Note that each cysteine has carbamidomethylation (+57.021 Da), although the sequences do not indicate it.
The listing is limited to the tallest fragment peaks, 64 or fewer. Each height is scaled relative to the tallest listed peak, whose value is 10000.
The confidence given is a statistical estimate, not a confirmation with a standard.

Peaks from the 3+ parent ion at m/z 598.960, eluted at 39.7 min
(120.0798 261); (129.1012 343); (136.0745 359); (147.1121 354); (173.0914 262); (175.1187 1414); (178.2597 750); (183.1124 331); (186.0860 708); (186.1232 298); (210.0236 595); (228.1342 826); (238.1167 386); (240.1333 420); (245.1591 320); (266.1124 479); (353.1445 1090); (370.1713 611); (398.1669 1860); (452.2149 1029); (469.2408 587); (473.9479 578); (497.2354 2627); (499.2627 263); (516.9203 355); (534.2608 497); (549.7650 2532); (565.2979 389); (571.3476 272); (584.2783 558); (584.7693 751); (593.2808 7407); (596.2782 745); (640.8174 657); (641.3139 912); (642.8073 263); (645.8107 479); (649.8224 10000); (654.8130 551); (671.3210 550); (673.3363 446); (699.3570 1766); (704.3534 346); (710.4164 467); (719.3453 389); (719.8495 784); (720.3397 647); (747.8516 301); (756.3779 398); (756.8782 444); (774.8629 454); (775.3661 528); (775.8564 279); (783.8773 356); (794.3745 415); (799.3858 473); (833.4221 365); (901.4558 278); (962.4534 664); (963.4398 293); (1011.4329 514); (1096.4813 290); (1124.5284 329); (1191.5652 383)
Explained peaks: y1 +R = 175.12, y10^2+ = 549.77, y11^2+ +S = 593.28, y12^2+ +L = 649.82, y13^2+ +V = 699.36, y14^2+ +N = 756.38, b4 = 398.17, b5 +V = 497.24, y11-18^2+ = 584.28, y11-17^2+ = 584.77, y12-18^2+ = 640.82, y12-17^2+ = 641.31, y16-18^2+ = 833.42, b3-18 = 266.11, a4 = 370.17, a5 = 469.24, internal-TA = 173.09, internal-AN = 186.09, y14^2+ M+1 = 756.88
Peptide: (-17.03)-QTANVLSGACGLHRGDR
Conf.: strong
Other possibilities: none
Formula: C72H119N27O25S
Calculated monoisotopic mass: 1793.8591 Da
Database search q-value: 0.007
Observed mass: 1793.858 Da
Residues the ladder does not order: Q1-A3, G8-D16
Probable second peptide in the scan: GAVQFVTQYQHSSGQR, 3+, precursor 598.29. Ions: b3 = 228.13, y5 = 534.26, y6 = 671.32, y7 = 799.39

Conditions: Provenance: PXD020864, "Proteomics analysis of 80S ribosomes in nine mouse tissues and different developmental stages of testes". Sample from Mus musculus. Digestion was done with trypsin. For these measurements the instrument was Orbitrap Fusion Lumos and fragmentation was done by HCD.